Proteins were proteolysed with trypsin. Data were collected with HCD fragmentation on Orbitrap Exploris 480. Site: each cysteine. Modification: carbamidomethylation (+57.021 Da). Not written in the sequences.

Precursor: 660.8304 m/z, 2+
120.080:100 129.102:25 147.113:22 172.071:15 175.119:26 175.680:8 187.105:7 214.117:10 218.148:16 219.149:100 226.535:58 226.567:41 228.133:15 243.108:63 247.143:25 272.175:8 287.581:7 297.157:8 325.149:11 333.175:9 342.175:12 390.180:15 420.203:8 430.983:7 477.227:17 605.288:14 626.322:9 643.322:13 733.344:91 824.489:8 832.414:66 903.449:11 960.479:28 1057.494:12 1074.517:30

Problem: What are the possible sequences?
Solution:
1. FVNGAVAGGAGSDAK (high)

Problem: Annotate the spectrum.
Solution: 120.080 = immonium F | 129.102 = y1-H2O | 147.113 = y1 | 172.071 = int NG | 214.117 = int VN | 218.148 = y2 | 219.149 = a2 | 228.133 = int GAV | 243.108 = int NGA | 247.143 = b2 | 333.175 = y3 | 342.175 = int VNGA | 420.203 = y4 | 477.227 = y5 | 605.288 = y7 | 733.344 = y9 | 832.414 = y10 | 903.449 = y11 | 960.479 = y12 | 1057.494 = y13-NH3 | 1074.517 = y13

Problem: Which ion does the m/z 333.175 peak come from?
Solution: The signal at m/z 333.175 corresponds to y3, namely the last 3 residues (DAK), charge 1+.